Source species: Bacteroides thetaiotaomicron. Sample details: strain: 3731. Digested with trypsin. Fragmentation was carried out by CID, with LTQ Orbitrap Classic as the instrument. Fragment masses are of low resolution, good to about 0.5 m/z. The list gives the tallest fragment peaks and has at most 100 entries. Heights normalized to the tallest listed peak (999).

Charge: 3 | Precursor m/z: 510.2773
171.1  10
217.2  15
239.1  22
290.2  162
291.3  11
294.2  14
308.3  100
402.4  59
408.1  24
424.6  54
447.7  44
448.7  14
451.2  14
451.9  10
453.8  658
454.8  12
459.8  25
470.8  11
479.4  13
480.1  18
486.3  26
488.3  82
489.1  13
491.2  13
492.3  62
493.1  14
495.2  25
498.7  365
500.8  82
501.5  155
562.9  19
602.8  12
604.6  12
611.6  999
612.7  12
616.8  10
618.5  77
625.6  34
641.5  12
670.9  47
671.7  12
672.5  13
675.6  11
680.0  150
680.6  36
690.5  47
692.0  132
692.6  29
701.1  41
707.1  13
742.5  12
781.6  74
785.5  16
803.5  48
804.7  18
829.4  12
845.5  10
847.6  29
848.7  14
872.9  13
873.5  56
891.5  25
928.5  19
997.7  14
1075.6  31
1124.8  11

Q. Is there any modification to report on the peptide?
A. No, none to report.

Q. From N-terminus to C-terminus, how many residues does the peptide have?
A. Residue count: 13.

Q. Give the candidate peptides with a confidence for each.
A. {"GLHPESYRPVVFK": "99%"}

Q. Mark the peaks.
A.
492.3 y4
498.7 y8++
611.6 y10++
408.1 y10+++
680.0 y11++
453.8 y11+++
308.3 b3
618.5 b11++
692.0 b12++
891.5 y7-NH3
670.9 y11-H2O++
290.2 b3-H2O
493.1 y4 isotope

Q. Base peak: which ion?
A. At m/z 611.6: y10++, corresponding to the last 10 residues (PESYRPVVFK), charge 2+.